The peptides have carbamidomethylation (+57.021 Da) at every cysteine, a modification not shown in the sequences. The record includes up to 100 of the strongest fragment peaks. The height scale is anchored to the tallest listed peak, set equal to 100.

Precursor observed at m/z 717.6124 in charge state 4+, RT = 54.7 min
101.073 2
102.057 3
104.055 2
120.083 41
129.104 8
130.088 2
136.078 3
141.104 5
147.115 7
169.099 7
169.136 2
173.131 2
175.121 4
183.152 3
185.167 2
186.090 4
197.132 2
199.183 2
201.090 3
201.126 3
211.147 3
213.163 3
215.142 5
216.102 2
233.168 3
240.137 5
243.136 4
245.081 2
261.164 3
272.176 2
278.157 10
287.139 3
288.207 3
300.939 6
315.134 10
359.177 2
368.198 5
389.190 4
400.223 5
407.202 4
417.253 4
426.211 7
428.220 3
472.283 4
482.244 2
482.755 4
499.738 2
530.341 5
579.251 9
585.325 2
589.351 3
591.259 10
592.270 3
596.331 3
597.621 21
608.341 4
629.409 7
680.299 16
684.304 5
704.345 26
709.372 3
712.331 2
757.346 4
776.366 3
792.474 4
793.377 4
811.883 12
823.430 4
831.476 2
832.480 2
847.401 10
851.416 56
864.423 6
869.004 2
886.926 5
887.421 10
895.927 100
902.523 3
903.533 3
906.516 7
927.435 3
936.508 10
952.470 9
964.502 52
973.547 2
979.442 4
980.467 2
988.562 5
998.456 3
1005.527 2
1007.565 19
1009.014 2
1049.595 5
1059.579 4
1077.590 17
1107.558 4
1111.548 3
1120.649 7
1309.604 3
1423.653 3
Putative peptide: RFDGDLFLLPAAQNSDKDAITGDEMK, confident, 99%
Monoisotopic mass: 2866.3807 Da
Precursor error: +13.9 ppm
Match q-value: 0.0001
Residues whose order the peaks leave open: R1-D5, K17-D18, A19-I20, G22-D23
Identified fragments: 147.115 is y1, 278.157 is y2, 407.202 is y3, 579.251 is y5, 680.299 is y6, 864.423 is y8, 1107.558 is y10, 1309.604 is y12, 1423.653 is y13, 712.331 is y13++, 776.366 is y14++, 811.883 is y15++, 847.401 is y16++, 895.927 is y17++, 597.621 is y17+++, 952.470 is y18++, 1009.014 is y19++, 591.259 is b5, 704.345 is b6, 851.416 is b7, 426.211 is b7++, 964.502 is b8, 482.755 is b8++, 1077.590 is b9, 823.430 is b15++, 129.104 is y1-H2O, 130.088 is y1-NH3, 389.190 is y3-H2O, 886.926 is y17-H2O++, 887.421 is y17-NH3++, 1059.579 is b9-H2O, 936.508 is a8, 1049.595 is a9, 141.104 is PA-CO internal, 169.099 is PA internal, 183.152 is LP-CO internal, 197.132 is IT-H2O internal, 211.147 is LP internal, 215.142 is IT internal, 233.168 is LF-CO internal, 240.137 is PAA internal, 245.081 is DE internal, 261.164 is LF internal, 368.198 is PAAQ internal, 482.244 is PAAQN internal, 101.073 is Q immonium, 102.057 is E immonium, 104.055 is M immonium, 120.083 is F immonium

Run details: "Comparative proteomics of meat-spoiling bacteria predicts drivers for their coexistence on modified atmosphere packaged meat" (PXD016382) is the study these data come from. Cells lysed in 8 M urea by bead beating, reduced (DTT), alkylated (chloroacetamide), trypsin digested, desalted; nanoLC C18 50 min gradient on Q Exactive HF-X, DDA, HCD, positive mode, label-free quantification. Sample conditions: material: bacterial cells; medium: meat simulation medium; time: exponential growth phase. The sample was digested using trypsin. Spectra were acquired by HCD fragmentation; the instrument was Q Exactive HF-X.